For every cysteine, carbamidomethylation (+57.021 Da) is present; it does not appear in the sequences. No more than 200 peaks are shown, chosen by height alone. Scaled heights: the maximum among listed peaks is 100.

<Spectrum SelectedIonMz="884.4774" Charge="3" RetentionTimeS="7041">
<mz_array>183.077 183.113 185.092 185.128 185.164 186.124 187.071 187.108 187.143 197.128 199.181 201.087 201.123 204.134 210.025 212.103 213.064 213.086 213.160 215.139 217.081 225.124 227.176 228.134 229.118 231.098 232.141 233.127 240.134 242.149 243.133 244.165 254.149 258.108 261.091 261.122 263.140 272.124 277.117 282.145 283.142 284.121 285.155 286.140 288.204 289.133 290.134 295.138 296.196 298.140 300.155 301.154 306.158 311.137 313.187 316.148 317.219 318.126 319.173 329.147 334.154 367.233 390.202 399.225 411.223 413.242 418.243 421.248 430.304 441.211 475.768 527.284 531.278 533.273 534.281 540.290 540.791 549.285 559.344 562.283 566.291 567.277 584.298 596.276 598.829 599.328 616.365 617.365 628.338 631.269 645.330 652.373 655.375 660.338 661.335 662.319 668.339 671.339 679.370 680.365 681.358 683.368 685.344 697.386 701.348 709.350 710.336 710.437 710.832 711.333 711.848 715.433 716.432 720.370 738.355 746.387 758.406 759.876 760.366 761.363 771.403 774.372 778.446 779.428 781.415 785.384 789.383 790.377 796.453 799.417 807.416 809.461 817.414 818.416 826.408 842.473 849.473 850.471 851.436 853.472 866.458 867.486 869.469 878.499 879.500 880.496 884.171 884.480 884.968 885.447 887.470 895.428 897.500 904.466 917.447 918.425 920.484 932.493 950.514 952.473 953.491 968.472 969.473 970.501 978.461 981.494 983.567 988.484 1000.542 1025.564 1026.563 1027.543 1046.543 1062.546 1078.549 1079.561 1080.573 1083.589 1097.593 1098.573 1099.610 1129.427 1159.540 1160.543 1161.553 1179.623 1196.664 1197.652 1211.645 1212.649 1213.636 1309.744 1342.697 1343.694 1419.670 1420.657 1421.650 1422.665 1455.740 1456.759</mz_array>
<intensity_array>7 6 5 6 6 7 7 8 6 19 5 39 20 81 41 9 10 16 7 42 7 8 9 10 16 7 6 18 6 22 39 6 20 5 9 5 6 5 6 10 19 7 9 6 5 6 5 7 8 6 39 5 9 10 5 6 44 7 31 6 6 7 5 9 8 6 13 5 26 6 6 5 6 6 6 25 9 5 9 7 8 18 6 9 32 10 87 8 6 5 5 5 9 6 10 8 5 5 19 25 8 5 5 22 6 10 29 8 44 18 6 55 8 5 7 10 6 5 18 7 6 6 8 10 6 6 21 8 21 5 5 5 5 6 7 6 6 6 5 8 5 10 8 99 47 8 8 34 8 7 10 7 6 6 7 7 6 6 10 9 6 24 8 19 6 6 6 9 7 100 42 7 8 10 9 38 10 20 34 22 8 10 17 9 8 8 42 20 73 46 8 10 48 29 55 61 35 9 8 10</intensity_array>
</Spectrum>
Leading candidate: EAVLNGLVATEVLMWFYVGEIIGK
Confidence in the match: 0.99
Other possibilities: none
Mods: none | Chemical formula: C125H195N27O34S | Calculated monoisotopic mass: 2650.4080 Da | Precursor error: +0.9 ppm | Protein's organism: Homo sapiens | Observed mass: 2650.410 Da | Residues whose order the peaks leave open: E1-A2, T10-E11, G23-K24
Labelled peaks:
| m/z | ion |
|---|---|
| 183.077 | b2-H2O |
| 185.164 | int VL-CO |
| 186.124 | y2-H2O |
| 187.071 | int GE |
| 187.108 | y2-NH3 |
| 199.181 | int II-CO |
| 201.087 | b2 |
| 201.123 | int EV-CO |
| 204.134 | y2 |
| 213.086 | int TE-H2O |
| 213.160 | int VL |
| 215.139 | int EI-CO |
| 225.124 | int EI-H2O |
| 227.176 | int II |
| 228.134 | int LN |
| 229.118 | int EV |
| 231.098 | int TE |
| 243.133 | int EI |
| 263.140 | int YV |
| 282.145 | b3-H2O |
| 283.142 | int FY-CO |
| 285.155 | int LNG |
| 286.140 | int VGE |
| 290.134 | int MW-CO |
| 300.155 | b3 |
| 306.158 | int WF-CO |
| 311.137 | int FY |
| 317.219 | y3 |
| 318.126 | int MW |
| 334.154 | int WF |
| 399.225 | int VGEI |
| 413.242 | b4 |
| 430.304 | y4 |
| 527.284 | b5 |
| 559.344 | y5 |
| 566.291 | b6-H2O |
| 567.277 | b6-NH3 |
| 584.298 | b6 |
| 616.365 | y6 |
| 617.365 | y6 isotope |
| 679.370 | b7-H2O |
| 680.365 | b7-NH3 |
| 697.386 | b7 |
| 715.433 | y7 |
| 716.432 | y7 isotope |
| 778.446 | b8-H2O |
| 779.428 | b8-NH3 |
| 796.453 | b8 |
| 849.473 | b9-H2O |
| 850.471 | b9-NH3 |
| 867.486 | b9 |
| 878.499 | y8 |
| 879.500 | y8 isotope |
| 880.496 | y8 2nd isotope |
| 884.480 | p+++ |
| 1025.564 | y9 |
| 1026.563 | y9 isotope |
| 1079.561 | b11-H2O |
| 1080.573 | b11-H2O isotope |
| 1097.593 | b11 |
| 1179.623 | b12-NH3 |
| 1196.664 | b12 |
| 1211.645 | y10 |
| 1212.649 | y10 isotope |
| 1309.744 | b13 |
| 1342.697 | y11 |
| 1343.694 | y11 isotope |

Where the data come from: The analysed material came from Homo sapiens. Sample details: material: lung tissue; clinical group: lung adenocarcinoma tumor; method: nanoLC-MS/MS, Q Exactive Plus, data-dependent, label-free. The sample was digested using trypsin. Tandem mass spectra were obtained by HCD.